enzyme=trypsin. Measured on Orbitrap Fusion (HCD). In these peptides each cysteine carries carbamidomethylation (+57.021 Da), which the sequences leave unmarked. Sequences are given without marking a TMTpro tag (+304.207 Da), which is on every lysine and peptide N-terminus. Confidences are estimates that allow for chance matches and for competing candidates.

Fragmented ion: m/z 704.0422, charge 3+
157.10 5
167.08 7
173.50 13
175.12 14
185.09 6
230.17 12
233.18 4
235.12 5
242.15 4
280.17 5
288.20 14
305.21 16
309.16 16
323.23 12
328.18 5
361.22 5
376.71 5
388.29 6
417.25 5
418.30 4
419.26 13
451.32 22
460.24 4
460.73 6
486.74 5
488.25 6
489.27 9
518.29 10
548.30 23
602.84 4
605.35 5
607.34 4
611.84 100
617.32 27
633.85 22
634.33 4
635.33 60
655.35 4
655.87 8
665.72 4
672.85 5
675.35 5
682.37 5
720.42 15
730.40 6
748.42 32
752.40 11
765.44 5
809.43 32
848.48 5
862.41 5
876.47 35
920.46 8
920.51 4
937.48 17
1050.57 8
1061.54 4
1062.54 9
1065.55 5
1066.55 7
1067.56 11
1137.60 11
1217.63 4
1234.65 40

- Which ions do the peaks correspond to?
  175.12 y1; 288.20 y2; 417.25 y3; 518.29 y4; 655.35 y5; 328.18 y5 2+; 752.40 y6; 376.71 y6 2+; 809.43 y7; 937.48 y8; 1050.57 y9; 1137.60 y10; 1234.65 y11; 419.26 b1; 548.30 b2; 635.33 b3; 748.42 b4; 876.47 b5; 920.46 y8-NH3; 460.24 y8-H2O 2+; 460.73 y8-NH3 2+; 1217.63 y11-NH3; 672.85 y12-H2O 2+; 617.32 b3-H2O; 730.40 b4-H2O; 607.34 a3; 720.42 a4; 848.48 a5; 157.10 internal PS-CO; 167.08 internal PS-H2O; 185.09 internal PS; 235.12 internal PH; 242.15 internal LQ; 305.21 whole tag

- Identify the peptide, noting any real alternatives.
  NESLQPSLQGPHTELR (confidence 0.99)

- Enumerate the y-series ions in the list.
  y1, y2, y3, y4, y5, y6, y7, y8, y9, y10 and y11.